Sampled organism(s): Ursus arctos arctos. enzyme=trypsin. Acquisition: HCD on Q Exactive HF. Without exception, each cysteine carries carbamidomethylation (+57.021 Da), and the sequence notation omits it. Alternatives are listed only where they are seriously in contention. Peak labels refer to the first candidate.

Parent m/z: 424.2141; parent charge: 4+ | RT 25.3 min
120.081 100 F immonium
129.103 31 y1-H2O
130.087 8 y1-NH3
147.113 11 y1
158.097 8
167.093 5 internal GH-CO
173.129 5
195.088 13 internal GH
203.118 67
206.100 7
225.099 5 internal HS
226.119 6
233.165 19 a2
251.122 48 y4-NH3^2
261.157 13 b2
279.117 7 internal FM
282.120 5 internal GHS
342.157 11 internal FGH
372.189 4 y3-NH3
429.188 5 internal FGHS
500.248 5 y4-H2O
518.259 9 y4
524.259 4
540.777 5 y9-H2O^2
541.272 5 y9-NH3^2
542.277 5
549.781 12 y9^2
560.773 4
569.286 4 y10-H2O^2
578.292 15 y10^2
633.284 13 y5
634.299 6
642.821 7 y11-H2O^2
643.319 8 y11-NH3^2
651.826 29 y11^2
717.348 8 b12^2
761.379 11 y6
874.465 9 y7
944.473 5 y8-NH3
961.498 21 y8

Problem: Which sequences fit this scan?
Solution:
1) IFMFGHSLKDEQNK [0.99]

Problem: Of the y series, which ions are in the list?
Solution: y1, y4, y5, y6, y7, y8, y9, y10 and y11.